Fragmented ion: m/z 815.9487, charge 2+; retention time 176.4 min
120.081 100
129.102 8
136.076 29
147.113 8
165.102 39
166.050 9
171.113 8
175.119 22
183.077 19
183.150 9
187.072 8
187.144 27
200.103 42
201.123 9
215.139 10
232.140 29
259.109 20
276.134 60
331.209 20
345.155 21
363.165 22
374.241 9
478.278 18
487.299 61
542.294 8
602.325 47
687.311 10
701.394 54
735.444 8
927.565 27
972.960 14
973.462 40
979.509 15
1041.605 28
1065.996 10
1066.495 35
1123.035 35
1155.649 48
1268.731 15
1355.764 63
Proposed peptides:
* FQSLNNLLVDGVVGR	99%
Calculated mass: 1629.8839 Da; Mass error: -0.6 ppm; Stretches of unproven order: F1-Q2, G11-V12
Peak assignments:
120.081 → Imm-F
175.119 → y1
201.123 → internal-SL
232.140 → y2
259.109 → b2-NH3
276.134 → b2
331.209 → y3
345.155 → b3-H2O
363.165 → b3
487.299 → y5
602.325 → y6
687.311 → b6-NH3
701.394 → y7
927.565 → y9
1041.605 → y10
1155.649 → y11
1268.731 → y12
1355.764 → y13

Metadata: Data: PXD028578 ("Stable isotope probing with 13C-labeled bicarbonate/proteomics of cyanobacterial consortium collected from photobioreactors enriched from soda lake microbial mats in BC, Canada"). The sample under study is from Phormidium sp. OSCR. Sample conditions: material: cell pellet; treatment: 13C-bicarbonate (2% 13C); setting: stirred photobioreactor, 16:8 h light:dark. Protein cleavage by trypsin. Instrument: Q Exactive; fragmentation: HCD.